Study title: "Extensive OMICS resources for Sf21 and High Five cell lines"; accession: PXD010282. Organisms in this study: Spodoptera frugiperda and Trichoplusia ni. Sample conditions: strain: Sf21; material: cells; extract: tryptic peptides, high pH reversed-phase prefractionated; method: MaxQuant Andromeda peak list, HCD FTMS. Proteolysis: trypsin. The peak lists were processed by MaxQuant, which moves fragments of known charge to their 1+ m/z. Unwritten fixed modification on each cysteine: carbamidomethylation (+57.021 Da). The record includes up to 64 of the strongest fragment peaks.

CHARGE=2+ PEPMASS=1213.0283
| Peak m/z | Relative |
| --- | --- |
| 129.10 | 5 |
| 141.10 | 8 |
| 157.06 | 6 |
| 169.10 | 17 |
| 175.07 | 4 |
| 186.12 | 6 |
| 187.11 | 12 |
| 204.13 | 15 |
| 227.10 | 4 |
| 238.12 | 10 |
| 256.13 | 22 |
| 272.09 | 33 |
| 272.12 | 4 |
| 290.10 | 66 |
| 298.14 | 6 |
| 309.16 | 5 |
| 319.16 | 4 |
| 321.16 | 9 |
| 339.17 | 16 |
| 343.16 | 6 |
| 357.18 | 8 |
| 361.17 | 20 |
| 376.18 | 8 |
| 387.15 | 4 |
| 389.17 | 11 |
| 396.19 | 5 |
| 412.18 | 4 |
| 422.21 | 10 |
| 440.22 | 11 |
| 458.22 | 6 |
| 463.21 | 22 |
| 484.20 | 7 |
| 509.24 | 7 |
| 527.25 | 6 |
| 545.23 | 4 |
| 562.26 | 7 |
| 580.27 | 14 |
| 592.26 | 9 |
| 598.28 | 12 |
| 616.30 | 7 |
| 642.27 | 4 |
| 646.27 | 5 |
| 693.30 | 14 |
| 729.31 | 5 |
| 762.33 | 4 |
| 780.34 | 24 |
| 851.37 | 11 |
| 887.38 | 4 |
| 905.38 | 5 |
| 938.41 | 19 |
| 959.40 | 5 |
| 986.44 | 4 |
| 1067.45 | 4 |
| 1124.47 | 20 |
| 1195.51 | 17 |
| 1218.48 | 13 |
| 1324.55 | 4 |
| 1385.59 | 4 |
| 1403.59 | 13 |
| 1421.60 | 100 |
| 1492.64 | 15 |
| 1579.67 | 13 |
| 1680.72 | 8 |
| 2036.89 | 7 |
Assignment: SSDVPASTTSAPEAGESASTESGDGK 90%
PTMs: none | Bonds covered: 20 of 25 | Order not fixed by the main ion series: P5-T8, G25-K26
Peak identities:
- 129.10: y1-H2O+
- 141.10: int PA-CO
- 157.06: b2-H2O+
- 169.10: int PA
- 175.07: b2+
- 186.12: y2-H2O+
- 187.11: y2-NH3+
- 204.13: y2+
- 227.10: int PE
- 238.12: int PAS-H2O
- 256.13: int PAS
- 272.09: b3-H2O+
- 290.10: b3+
- 298.14: int APE
- 319.16: y3+
- 357.18: int PAST
- 361.17: a4+
- 376.18: y4+
- 387.15: int EAGE
- 389.17: b4+
- 458.22: int PASTT
- 463.21: y5+
- 484.20: int PEAGE
- 592.26: y6+
- 693.30: y7+
- 762.33: y8-H2O+
- 780.34: y8+
- 851.37: y9+
- 938.41: y10+
- 986.44: b11-H2O+
- 1067.45: y11+
- 1124.47: y12+
- 1195.51: y13+
- 1324.55: y14+
- 1403.59: y15-H2O+
- 1421.60: y15+
- 1492.64: y16+
- 1579.67: y17+
- 1680.72: y18+
- 2036.89: y22+